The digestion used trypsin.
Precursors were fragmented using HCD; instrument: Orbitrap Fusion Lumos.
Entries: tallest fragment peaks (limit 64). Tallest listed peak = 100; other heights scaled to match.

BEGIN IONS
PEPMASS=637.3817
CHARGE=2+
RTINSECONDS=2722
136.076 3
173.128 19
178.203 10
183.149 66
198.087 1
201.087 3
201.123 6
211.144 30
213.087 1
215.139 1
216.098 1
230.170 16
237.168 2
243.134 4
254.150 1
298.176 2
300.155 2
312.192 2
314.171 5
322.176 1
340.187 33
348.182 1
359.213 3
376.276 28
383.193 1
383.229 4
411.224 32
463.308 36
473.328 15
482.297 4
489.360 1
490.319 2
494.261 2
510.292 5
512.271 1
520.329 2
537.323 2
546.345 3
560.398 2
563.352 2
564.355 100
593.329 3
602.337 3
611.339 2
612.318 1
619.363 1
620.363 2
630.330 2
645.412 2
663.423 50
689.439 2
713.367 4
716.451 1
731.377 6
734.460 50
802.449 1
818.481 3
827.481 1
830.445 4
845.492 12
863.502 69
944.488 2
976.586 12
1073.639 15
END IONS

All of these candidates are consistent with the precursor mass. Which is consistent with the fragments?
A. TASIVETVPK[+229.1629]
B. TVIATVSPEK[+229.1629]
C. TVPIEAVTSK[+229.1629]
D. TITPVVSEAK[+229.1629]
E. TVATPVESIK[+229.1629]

C: TVPIEAVTSK[+229.1629].

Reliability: very strong
Peak annotations: y3 = 564.355, y6 = 863.502, PI-CO internal = 183.149, y4 = 663.423, y5 = 734.460, y2 = 463.308, PIE internal = 340.187, PIEA internal = 411.224, PI internal = 211.144, y1 = 376.276, a2 = 173.128, intact tag = 230.170, y8 = 1073.639, y7 = 976.586, y6-H2O = 845.492, b2 = 201.123, IEA internal = 314.171, PIEAV internal = 510.292, IE internal = 243.134, y3-H2O = 546.345, b6-H2O = 593.329, EA internal = 201.087, b3 = 298.176, EAV internal = 300.155, b6 = 611.339, y4-H2O = 645.412, y8++ = 537.323, PIE-H2O internal = 322.176, y5-H2O = 716.451, IE-CO internal = 215.139